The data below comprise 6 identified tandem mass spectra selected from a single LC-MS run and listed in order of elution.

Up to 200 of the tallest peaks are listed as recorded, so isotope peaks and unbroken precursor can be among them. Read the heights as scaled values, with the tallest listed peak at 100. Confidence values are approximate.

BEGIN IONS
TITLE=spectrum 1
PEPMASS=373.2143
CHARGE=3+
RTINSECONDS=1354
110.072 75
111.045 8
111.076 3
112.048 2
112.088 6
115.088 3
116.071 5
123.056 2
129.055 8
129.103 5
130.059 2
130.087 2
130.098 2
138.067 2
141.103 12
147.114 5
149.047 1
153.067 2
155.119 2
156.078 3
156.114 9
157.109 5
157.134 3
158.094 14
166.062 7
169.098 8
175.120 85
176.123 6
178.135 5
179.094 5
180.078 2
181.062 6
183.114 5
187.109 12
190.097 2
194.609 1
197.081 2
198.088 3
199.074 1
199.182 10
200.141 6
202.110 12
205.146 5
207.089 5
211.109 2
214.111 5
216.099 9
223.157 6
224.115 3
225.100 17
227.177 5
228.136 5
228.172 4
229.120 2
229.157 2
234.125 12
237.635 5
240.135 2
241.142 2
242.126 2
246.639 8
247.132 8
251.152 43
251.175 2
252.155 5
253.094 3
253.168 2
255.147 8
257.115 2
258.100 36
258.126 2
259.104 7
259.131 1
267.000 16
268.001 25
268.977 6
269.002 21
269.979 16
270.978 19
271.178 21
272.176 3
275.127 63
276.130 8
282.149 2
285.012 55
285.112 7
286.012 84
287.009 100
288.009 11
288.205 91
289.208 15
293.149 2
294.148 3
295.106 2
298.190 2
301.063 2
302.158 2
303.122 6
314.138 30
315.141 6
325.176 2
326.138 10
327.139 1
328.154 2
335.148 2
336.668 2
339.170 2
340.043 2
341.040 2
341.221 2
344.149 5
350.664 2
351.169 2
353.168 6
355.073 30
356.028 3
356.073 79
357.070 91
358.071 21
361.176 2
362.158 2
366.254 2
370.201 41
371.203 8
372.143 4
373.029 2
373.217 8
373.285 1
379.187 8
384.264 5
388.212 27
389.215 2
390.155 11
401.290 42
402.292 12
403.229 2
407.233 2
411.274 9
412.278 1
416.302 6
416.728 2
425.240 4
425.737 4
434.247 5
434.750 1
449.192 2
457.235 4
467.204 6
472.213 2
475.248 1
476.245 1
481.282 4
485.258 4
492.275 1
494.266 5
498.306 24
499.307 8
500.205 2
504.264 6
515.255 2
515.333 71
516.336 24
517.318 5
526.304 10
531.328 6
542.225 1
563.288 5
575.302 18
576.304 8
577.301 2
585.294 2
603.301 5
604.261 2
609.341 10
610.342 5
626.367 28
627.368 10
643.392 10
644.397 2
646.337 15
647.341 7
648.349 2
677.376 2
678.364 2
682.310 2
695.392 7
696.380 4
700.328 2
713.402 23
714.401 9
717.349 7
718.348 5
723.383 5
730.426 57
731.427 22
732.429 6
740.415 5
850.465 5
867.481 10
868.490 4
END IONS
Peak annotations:
288.205	y2
175.120	y1
110.072	imm(H)
515.333	y4
730.426	y6
251.152	b2
401.290	y3
370.201	b3-H2O
626.367	y5-NH3
388.212	b3
498.306	y4-NH3
516.336	y4 isotope
713.402	y6-NH3
731.427	y6 isotope
271.178	y2-NH3
289.208	y2 isotope
158.094	y1-NH3
402.292	y3 isotope
643.392	y5
627.368	y5-NH3 isotope
867.481	y7
714.401	y6-NH3 isotope
371.203	b3-H2O isotope
373.217	parent^3
499.307	y4-NH3 isotope
717.349	b6
223.157	a2
732.429	y6 2nd isotope
176.123	y1 isotope
467.204	int HSQN
112.088	imm(R-NH3)
252.155	b2 isotope
850.465	y7-NH3
494.266	y8-NH3^2
344.149	int HHS-H2O
434.247	y7^2
157.109	y1-H2O
718.348	b6 isotope
384.264	y3-NH3
603.301	b5
457.235	b4-H2O
425.737	y7-NH3^2
425.240	y7-H2O^2
868.490	y7 isotope
111.076	imm(H) isotope
389.215	b3 isotope
293.149	b5-H2O^2
585.294	b5-H2O
644.397	y5 isotope
341.221	int NLL
362.158	int HHS
350.664	b6-NH3^2
302.158	b5^2
229.120	b4-H2O^2
475.248	b4
194.609	b3^2
434.750	y7^2 isotope
Sequence: LHHSQNLLR
Assignment confidence: 99%
Molecular formula: C48H80N18O13
Protein's organism: Homo sapiens
Observed mass: 1116.621 Da

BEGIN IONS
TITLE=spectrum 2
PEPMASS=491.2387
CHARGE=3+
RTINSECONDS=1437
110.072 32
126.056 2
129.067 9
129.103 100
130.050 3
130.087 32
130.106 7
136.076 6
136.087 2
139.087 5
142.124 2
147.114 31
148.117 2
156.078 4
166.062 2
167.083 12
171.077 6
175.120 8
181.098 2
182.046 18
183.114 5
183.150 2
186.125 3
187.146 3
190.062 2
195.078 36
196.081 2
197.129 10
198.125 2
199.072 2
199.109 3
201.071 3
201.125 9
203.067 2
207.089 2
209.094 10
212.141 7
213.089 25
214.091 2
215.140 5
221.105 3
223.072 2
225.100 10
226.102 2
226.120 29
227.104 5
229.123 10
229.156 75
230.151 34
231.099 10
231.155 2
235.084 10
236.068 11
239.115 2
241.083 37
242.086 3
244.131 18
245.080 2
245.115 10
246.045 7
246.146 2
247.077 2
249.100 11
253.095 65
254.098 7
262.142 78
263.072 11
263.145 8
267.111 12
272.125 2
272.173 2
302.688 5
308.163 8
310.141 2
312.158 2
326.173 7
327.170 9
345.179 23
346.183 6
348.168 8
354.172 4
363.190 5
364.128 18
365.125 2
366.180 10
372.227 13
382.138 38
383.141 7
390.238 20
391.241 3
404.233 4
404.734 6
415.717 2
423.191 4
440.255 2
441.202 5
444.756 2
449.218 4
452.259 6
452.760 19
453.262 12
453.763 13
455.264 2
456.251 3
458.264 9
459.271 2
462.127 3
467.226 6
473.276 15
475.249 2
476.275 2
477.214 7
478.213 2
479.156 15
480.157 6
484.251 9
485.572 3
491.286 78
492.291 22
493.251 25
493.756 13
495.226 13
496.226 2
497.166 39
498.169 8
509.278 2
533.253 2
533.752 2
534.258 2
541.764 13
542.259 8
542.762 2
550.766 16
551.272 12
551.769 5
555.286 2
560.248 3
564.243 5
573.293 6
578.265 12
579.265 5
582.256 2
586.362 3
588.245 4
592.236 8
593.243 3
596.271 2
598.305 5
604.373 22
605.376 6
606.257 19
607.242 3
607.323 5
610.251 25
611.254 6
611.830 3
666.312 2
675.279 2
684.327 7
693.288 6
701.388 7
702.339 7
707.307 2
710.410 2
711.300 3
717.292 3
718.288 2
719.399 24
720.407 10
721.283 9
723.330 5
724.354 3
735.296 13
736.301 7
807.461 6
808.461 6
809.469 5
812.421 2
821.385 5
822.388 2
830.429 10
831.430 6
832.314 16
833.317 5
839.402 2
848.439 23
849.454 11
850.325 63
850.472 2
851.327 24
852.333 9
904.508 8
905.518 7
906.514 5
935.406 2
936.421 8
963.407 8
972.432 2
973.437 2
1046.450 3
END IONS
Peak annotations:
129.103	y1-H2O
262.142	y2
850.325	b7-H2O
497.166	int DHED
382.138	int DHE
241.083	b2-H2O
130.087	y1-NH3
110.072	imm(H)
147.114	y1
493.251	y8^2
851.327	b7-H2O isotope
719.399	y6
345.179	int TKD
848.439	y7
604.373	y5
390.238	y3
606.257	b5-H2O
244.131	y2-H2O
364.128	int DHE-H2O
550.766	y9^2
473.276	y4-H2O
735.296	b6-H2O
541.764	y9-H2O^2
493.756	y8^2 isotope
372.227	y3-H2O
495.226	int EIDH
551.272	y9^2 isotope
245.115	y2-NH3
830.429	y7-H2O
231.099	a2
720.407	y6 isotope
366.180	int IDH
458.264	int DITK
327.170	int TKD-H2O
484.251	y8-H2O^2
852.333	b7-H2O 2nd isotope
263.145	y2 isotope
542.259	y9-NH3^2
498.169	int DHED isotope
963.407	b8-H2O
130.106	y1-H2O isotope
736.301	b6-H2O isotope
383.141	int DHE isotope
701.388	y6-H2O
831.430	y7-H2O isotope
346.183	int TKD isotope
605.376	y5 isotope
302.688	y5^2
598.305	y10-H2O^2
551.769	y9^2 2nd isotope
354.172	b3-H2O
242.086	b2-H2O isotope
586.362	y5-H2O
391.241	y3 isotope
246.146	y4^2
415.717	y7-H2O^2
542.762	y9-NH3^2 isotope
459.271	int DITK isotope
496.226	int EIDH isotope
148.117	y1 isotope
Sequence: EEIDHEDITKDK
Assignment confidence: 99%
Molecular formula: C61H98N16O26
Protein's organism: Homo sapiens
Observed mass: 1470.694 Da

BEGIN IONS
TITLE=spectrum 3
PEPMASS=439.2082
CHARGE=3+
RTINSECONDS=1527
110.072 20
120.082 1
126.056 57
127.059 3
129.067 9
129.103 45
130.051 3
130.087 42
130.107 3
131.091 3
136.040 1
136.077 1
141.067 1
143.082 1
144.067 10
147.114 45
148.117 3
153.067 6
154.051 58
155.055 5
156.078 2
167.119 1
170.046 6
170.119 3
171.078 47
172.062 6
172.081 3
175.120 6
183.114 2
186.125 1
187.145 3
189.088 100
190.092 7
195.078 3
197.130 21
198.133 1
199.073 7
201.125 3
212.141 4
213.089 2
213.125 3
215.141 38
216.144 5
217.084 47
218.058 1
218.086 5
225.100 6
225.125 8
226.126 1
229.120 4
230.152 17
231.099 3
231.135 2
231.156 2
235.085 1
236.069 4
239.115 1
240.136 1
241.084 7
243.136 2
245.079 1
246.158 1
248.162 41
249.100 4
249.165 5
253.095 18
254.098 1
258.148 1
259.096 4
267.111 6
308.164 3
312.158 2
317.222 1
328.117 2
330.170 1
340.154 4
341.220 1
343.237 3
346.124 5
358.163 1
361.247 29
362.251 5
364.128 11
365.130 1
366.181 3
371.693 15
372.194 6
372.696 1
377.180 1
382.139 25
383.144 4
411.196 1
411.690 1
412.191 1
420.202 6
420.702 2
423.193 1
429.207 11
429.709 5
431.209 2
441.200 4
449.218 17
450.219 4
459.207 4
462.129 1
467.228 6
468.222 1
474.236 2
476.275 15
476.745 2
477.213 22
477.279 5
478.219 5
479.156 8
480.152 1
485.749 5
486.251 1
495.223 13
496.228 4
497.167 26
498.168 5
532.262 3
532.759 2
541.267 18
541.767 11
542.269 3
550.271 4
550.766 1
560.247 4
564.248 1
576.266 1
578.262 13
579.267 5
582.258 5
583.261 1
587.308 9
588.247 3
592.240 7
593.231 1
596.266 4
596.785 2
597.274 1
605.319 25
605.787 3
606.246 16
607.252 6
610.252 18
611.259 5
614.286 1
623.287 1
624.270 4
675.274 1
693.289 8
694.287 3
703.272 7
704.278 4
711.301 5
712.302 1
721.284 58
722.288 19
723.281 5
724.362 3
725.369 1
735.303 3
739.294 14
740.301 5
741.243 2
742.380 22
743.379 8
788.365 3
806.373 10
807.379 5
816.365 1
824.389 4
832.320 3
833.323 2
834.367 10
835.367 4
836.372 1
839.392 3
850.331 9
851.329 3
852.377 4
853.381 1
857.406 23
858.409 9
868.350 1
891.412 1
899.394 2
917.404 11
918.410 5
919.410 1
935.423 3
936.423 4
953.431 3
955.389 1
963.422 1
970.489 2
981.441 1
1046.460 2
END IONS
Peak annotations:
189.088	a2
217.084	b2
129.103	y1-H2O
147.114	y1
130.087	y1-NH3
248.162	y2
215.141	int IT
361.247	y3
497.167	int DHED
605.319	y5
382.139	int DHE
857.406	y7
742.380	y6
197.130	int IT-H2O
110.072	imm(H)
541.267	y9-H2O^2
253.095	int DH
230.152	y2-H2O
476.275	y4
371.693	y6^2
495.223	int EIDH
541.767	y9-H2O^2 isotope
364.128	int DHE-H2O
429.207	y7^2
858.409	y7 isotope
587.308	y5-H2O
225.125	int EI-H2O
693.289	b6-H2O
743.379	y6 isotope
241.084	int EE-H2O
199.073	b2-H2O
190.092	a2 isotope
225.100	int DH-CO
420.202	y7-H2O^2
372.194	y6^2 isotope
267.111	int HE
216.144	int IT isotope
362.251	y3 isotope
218.086	b2 isotope
477.279	y4 isotope
346.124	b3
249.165	y2 isotope
485.749	y8^2
429.709	y7^2 isotope
498.168	int DHED isotope
711.301	b6
550.271	y9^2
441.200	b4-H2O
229.120	int ID
383.144	int DHE isotope
249.100	int HE-H2O
496.228	int EIDH isotope
259.096	int EE
340.154	int EID-H2O
201.125	int ID-CO
605.787	y10-H2O^2
131.091	y1-NH3 isotope
542.269	y9-H2O^2 2nd isotope
343.237	y3-H2O
839.392	y7-H2O
148.117	y1 isotope
366.181	int IDH
724.362	y6-H2O
694.287	b6-H2O isotope
231.099	int EE-CO
130.107	y1-H2O isotope
187.145	int IT-CO
328.117	b3-H2O
243.136	int EI
420.702	y7-H2O^2 isotope
312.158	int DIT-H2O
231.156	y2-H2O isotope
970.489	y8
476.745	y8-H2O^2
231.135	y2-NH3
198.133	int IT-H2O isotope
254.098	int DH isotope
486.251	y8^2 isotope
245.079	int ED
725.369	y6-H2O isotope
358.163	int EID
226.126	int EI-H2O isotope
330.170	int DIT
712.302	b6 isotope
365.130	int DHE-H2O isotope
239.115	int HE-CO
372.696	y6^2 2nd isotope
Sequence: SEEIDHEDITK
Assignment confidence: 99%
Molecular formula: C54H86N14O24
Protein's organism: Homo sapiens
Observed mass: 1314.603 Da

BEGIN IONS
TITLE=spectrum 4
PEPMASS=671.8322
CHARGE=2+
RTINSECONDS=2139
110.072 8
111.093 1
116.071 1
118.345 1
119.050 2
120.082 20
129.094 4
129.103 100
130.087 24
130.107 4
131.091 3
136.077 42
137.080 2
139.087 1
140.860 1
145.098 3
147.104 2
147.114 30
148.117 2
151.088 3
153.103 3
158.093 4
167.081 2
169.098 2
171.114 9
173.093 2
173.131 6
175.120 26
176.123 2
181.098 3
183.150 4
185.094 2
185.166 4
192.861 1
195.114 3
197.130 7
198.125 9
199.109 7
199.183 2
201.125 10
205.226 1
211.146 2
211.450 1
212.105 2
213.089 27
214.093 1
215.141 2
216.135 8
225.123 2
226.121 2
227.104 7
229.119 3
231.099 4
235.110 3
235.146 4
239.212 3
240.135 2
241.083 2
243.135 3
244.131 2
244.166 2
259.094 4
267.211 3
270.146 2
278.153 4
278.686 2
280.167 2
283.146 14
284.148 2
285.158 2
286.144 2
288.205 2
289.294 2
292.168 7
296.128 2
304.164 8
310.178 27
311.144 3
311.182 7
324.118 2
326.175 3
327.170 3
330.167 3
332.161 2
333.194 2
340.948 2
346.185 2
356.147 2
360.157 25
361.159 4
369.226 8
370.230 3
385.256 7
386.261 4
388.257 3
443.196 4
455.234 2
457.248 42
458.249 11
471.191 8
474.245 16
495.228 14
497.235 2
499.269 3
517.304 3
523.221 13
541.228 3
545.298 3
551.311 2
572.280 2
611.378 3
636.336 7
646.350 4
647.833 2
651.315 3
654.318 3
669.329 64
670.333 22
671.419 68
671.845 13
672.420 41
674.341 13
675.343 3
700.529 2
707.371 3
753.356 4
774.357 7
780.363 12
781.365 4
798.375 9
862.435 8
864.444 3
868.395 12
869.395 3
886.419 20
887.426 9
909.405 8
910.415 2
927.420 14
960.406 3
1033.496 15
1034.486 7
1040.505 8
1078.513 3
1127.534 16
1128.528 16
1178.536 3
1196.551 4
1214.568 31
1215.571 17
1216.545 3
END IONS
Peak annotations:
129.103	y1-H2O
669.329	y5
136.077	imm(Y)
457.248	y3
1214.568	y10
147.114	y1
310.178	y2
213.089	int PD
360.157	int PDF
130.087	y1-NH3
670.333	y5 isotope
886.419	b8
120.082	imm(F)
1215.571	y10 isotope
1128.528	y9 isotope
1127.534	y9
1033.496	b9
283.146	int FY-CO
927.420	y7
523.221	int PDFY
674.341	b6
780.363	y6-H2O
868.395	b8-H2O
458.249	y3 isotope
201.125	int SL
798.375	y6
887.426	b8 isotope
198.125	b2-H2O
216.135	b2
1040.505	y8
909.405	y7-H2O
227.104	int EP
292.168	y2-H2O
199.109	b2-NH3
311.182	y2 isotope
173.131	int SL-CO
646.350	a6
1196.551	b10
361.159	int PDF isotope
231.099	int EE-CO
259.094	int EE
130.107	y1-H2O isotope
781.365	y6-H2O isotope
675.343	b6 isotope
311.144	int FY
517.304	a5
1178.536	b10-H2O
330.167	int SLE
651.315	y5-H2O
243.135	int LE
869.395	b8-H2O isotope
131.091	y1-NH3 isotope
545.298	b5
910.415	y7-H2O isotope
241.083	int EE-H2O
572.280	y4
284.148	int FY-CO isotope
185.094	int PD-CO
215.141	int LE-CO
225.123	int LE-H2O
285.158	b3-H2O
286.144	b3-NH3
356.147	int EEP
137.080	imm(Y) isotope
148.117	y1 isotope
214.093	int PD isotope
Sequence: KSSLEEPDFYK
Assignment confidence: 99%
Molecular formula: C61H91N13O21
Protein's organism: Homo sapiens
Observed mass: 1341.650 Da

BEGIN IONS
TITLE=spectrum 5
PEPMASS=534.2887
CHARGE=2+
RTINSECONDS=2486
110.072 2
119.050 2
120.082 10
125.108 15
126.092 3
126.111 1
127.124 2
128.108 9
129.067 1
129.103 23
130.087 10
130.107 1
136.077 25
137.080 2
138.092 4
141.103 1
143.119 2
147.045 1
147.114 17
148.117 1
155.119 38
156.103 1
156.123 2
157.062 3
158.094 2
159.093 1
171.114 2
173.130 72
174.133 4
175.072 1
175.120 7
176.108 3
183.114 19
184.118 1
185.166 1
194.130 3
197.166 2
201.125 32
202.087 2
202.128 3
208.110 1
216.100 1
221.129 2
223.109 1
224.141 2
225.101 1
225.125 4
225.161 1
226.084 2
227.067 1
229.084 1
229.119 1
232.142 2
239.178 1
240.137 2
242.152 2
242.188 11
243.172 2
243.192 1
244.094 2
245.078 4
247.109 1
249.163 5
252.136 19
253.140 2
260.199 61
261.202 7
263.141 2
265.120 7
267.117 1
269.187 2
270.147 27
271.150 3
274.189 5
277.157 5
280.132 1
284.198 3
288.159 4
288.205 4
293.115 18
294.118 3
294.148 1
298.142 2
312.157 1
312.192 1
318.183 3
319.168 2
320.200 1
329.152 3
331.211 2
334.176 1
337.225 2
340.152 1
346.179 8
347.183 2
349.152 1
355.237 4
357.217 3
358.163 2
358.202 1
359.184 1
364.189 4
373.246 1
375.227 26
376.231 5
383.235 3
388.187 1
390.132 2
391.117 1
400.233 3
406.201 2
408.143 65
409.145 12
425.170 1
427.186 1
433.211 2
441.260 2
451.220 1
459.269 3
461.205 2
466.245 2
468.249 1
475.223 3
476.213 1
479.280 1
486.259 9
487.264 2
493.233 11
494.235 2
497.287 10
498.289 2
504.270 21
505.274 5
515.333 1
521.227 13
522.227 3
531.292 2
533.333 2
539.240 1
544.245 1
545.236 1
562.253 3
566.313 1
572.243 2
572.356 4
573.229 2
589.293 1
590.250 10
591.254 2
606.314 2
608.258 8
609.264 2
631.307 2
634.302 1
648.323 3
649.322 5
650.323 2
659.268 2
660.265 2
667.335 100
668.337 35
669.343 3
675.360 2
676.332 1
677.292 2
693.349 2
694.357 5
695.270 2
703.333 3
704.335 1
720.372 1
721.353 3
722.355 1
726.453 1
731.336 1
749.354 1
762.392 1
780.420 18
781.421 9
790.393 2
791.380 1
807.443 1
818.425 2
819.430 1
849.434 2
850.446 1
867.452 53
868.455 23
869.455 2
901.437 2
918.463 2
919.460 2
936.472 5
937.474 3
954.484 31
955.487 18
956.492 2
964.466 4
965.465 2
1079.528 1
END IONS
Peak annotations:
667.335	y5
173.130	a2
408.143	int YED
260.199	y2
867.452	y7
668.337	y5 isotope
201.125	b2
954.484	y8
270.147	b3-H2O
375.227	y3
136.077	imm(Y)
868.455	y7 isotope
129.103	y1-H2O
504.270	y4
183.114	b2-H2O
955.487	y8 isotope
293.115	int YE
780.420	y6
147.114	y1
521.227	int IYED
409.145	int YED isotope
493.233	int SIYE
242.188	y2-H2O
130.087	y1-NH3
486.259	y4-H2O
781.421	y6 isotope
346.179	int SIY-H2O
265.120	int YE-CO
261.202	y2 isotope
376.231	y3 isotope
249.163	int IY-CO
277.157	int IY
936.472	y8-H2O
505.274	y4 isotope
649.322	y5-H2O
174.133	a2 isotope
288.159	b3
364.189	int SIY
245.078	int ED
937.474	y8-H2O isotope
669.343	y5 2nd isotope
271.150	b3-H2O isotope
357.217	y3-H2O
157.062	int SS-H2O
294.118	int YE isotope
383.235	b4-H2O
522.227	int IYED isotope
202.128	b2 isotope
956.492	y8 2nd isotope
487.264	y4-H2O isotope
494.235	int SIYE isotope
849.434	y7-H2O
390.132	int YED-H2O
243.172	y2-NH3
347.183	int SIY-H2O isotope
693.349	b6
358.163	int EDL
406.201	int IYE
869.455	y7 2nd isotope
137.080	imm(Y) isotope
650.323	y5-H2O isotope
358.202	y3-NH3
451.220	int SSIY
175.072	int SS
340.152	int EDL-H2O
388.187	int IYE-H2O
243.192	y2-H2O isotope
130.107	y1-H2O isotope
184.118	b2-H2O isotope
227.067	int ED-H2O
229.119	int DL
148.117	y1 isotope
Sequence: LSSIYEDLK
Assignment confidence: 99%
Molecular formula: C48H78N10O17
Protein's organism: Homo sapiens
Observed mass: 1066.563 Da

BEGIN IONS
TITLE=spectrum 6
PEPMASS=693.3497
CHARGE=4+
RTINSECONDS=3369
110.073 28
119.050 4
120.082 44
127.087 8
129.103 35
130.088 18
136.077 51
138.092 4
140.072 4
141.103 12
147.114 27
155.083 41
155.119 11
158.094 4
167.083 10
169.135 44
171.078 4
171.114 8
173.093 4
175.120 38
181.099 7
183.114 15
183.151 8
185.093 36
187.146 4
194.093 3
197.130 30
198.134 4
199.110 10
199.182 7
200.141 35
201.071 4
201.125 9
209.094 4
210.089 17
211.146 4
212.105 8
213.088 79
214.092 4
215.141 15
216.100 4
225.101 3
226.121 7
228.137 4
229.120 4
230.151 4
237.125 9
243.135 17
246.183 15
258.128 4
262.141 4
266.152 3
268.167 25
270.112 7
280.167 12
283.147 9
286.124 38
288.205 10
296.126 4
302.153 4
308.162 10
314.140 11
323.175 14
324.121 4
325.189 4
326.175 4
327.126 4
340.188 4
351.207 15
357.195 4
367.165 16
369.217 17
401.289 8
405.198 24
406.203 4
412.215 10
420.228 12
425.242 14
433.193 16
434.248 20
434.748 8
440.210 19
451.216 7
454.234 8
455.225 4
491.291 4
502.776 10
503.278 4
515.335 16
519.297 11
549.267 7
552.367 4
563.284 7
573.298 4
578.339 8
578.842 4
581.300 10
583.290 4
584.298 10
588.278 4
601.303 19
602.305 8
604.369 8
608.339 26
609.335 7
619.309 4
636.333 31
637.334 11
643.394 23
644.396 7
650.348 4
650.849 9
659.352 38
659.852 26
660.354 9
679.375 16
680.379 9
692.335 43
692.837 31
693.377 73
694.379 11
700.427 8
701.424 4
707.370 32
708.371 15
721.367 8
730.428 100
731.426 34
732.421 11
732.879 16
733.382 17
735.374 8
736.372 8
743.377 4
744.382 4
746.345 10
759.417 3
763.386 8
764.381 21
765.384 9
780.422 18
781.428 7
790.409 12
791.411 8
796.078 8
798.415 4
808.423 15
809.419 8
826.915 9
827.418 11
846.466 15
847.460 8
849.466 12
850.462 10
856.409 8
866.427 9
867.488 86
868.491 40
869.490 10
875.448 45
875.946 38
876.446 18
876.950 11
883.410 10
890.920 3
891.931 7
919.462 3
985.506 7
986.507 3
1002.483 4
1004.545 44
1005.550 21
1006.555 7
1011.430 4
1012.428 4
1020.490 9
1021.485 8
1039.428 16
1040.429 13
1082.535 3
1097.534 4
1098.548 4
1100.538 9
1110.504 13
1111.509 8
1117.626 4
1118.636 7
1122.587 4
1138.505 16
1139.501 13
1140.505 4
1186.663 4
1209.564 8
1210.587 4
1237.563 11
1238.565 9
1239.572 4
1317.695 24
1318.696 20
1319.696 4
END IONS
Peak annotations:
730.428	y6
867.488	y7
136.077	b2^2
1004.545	y8
120.082	imm(F)
868.491	y7 isotope
175.120	y1
286.124	int PGM
731.426	y6 isotope
110.073	imm(H)
268.167	int PVA
643.394	y5
1005.550	y8 isotope
434.248	y7^2
369.217	int PVAT
367.165	int PDPG
515.335	y4
433.193	int PGMF
425.242	y7-H2O^2
849.466	y7-H2O
314.140	int TPD
827.418	y13^2 isotope
288.205	y2
850.462	y7-H2O isotope
581.300	int PVATPD
502.776	y8^2
869.490	y7 2nd isotope
826.915	y13^2
401.289	y3
434.748	y7^2 isotope
1006.555	y8 2nd isotope
270.112	int DPG
644.396	y5 isotope
1117.626	y9
325.189	int NLP
158.094	y1-NH3
503.278	y8^2 isotope
296.126	int TPD-H2O
Sequence: RNLPVATPDPGMFPC(cam)LHHSQNLLR
Assignment confidence: 90%
Molecular formula: C121H192N38O33S2
Protein's organism: Homo sapiens
Observed mass: 2769.370 Da

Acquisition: The specimen is from Homo sapiens. Peptide fragmentation: HCD.